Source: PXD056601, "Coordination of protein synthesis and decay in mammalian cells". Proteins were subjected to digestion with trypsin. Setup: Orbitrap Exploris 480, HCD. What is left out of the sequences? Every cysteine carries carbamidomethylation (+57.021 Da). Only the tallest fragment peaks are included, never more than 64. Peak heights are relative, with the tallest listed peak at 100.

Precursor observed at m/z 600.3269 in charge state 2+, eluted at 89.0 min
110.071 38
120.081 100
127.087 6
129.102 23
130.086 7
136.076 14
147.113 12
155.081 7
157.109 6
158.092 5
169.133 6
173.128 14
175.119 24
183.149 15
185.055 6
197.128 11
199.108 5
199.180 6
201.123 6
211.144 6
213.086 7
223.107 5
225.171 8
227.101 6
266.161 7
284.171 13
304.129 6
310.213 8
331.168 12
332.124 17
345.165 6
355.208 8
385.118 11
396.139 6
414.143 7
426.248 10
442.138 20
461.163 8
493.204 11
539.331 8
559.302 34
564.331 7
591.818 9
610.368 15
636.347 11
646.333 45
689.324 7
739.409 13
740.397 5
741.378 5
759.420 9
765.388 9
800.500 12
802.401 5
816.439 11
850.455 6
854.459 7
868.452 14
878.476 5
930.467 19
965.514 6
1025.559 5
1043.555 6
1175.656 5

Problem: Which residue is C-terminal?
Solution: R, arginine.

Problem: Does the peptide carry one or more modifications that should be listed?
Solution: No, there is none to report.

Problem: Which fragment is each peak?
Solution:
y(1): 175.119
y(8): 930.467
y(9): 1043.555
b(6): 636.347
b(7): 765.388
b(8): 878.476
y(1)-H2O: 157.109
y(1)-NH3: 158.092
y(5)-H2O++: 331.168
precursor-NH3++: 591.818
immonium F: 120.081

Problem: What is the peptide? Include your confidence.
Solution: RLPGPDELFR
Conf.: 99%
Alternatives: n/a

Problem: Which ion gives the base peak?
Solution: The signal at m/z 120.081 is annotated immonium F: the immonium ion of phenylalanine.

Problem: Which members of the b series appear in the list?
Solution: b6, b7 and b8.